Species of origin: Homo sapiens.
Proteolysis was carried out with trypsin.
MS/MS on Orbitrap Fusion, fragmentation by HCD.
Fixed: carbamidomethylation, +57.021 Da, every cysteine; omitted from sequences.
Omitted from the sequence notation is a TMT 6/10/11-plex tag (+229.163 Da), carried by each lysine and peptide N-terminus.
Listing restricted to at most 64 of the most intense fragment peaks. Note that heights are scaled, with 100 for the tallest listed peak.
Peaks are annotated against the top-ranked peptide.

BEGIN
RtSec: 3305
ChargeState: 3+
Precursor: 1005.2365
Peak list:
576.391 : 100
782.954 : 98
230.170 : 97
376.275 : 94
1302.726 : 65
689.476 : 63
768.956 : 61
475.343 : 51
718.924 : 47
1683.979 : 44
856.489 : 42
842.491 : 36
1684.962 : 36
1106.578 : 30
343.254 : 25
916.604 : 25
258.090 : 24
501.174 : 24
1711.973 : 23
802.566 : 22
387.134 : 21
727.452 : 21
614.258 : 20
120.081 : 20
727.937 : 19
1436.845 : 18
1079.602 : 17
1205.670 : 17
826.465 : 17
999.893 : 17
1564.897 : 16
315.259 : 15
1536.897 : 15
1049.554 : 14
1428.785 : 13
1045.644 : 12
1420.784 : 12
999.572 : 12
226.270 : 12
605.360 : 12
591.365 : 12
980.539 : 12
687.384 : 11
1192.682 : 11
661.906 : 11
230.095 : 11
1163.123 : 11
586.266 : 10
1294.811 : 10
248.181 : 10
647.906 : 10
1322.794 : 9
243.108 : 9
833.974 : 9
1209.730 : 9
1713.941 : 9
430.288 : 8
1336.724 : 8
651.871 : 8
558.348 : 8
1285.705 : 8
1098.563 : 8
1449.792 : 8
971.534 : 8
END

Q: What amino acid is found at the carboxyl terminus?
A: Residue: lysine (K).

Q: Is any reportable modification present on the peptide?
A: No.

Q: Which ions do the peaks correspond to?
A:
376.275  y(1)
475.343  y(2)
576.391  y(3)
689.476  y(4)
802.566  y(5)
916.604  y(6)
1045.644  y(7)
1205.670  y(8)
1302.726  y(9)
651.871  y(9)^2+
1449.792  y(10)
343.254  b(1)
430.288  b(2)
558.348  b(3)
687.384  b(4)
1209.730  b(9)
605.360  b(9)^2+
1322.794  b(10)
661.906  b(10)^2+
1436.845  b(11)
718.924  b(11)^2+
1564.897  b(12)
782.954  b(12)^2+
1711.973  b(13)
856.489  b(13)^2+
1049.554  b(16)^2+
1106.578  b(17)^2+
1163.123  b(18)^2+
1285.705  y(9)-NH3
826.465  b(5)-NH3
980.539  b(7)-NH3
1079.602  b(8)-NH3
1192.682  b(9)-NH3
315.259  a(1)
1294.811  a(10)
1536.897  a(12)
1683.979  a(13)
999.572  parent-NH3^3+
230.095  PC-CO internal
243.108  NQ internal
258.090  PC internal
387.134  PCE internal
501.174  PCEN internal
614.258  PCENL internal
120.081  imm(F)
230.170  whole tag

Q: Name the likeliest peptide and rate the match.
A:
1) LSQERPGVLLNQFPCENLLTVK (99%)

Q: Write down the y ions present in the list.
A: y1, y2, y3, y4, y5, y6, y7, y8, y9 and y10.

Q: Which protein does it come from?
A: Tubulin--tyrosine ligase-like protein 12 (TTLL12, Q14166), residues 347 to 368.

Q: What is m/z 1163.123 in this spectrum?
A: The ion b(18)^2+ gives the peak at m/z 1163.123; it corresponds to the first 18 residues (LSQERPGVLLNQFPCENL), charge 2+.

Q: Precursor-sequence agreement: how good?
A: Expected m/z 1005.2351; deviation +1.3 ppm.